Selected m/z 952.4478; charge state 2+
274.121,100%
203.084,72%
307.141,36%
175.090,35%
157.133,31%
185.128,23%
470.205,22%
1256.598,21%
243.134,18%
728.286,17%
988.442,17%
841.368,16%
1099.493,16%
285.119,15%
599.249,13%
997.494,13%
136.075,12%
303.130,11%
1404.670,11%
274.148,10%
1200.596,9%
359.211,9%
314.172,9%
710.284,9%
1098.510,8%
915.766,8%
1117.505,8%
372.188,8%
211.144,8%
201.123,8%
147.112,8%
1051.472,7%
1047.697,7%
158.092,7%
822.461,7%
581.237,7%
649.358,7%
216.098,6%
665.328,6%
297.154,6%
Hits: {"MAAISNTVQFLEEYC[Carbamidomethyl]K": "secure"}
Modifications: carbamidomethylation on C15
Formula: C83H130N20O27S2
Precursor error: -2.4 ppm
Observed mass: 1902.881 Da
Peak annotations:
  147.112 y1+
  307.141 y2+
  470.205 y3+
  599.249 y4+
  728.286 y5+
  841.368 y6+
  988.442 y7+
  203.084 b2+
  274.121 b3+
  581.237 y4-H2O+
  710.284 y5-H2O+
  175.090 a2+
  157.133 internal AI-CO
  185.128 internal AI
  201.123 internal IS
  216.098 internal NT
  243.134 internal LE
  285.119 internal SNT-H2O
  303.130 internal SNT
  136.075 imm. Y

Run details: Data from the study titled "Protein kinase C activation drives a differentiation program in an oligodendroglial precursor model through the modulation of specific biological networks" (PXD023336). The biological material was derived from Homo sapiens. Conditions of this sample: strain: MO3.13 oligodendroglial cell line; material: cells; treatment: untreated control; medium: DMEM high glucose with 10% FBS. Protease used: trypsin. Mass spectrometer Q Exactive, fragmentation HCD.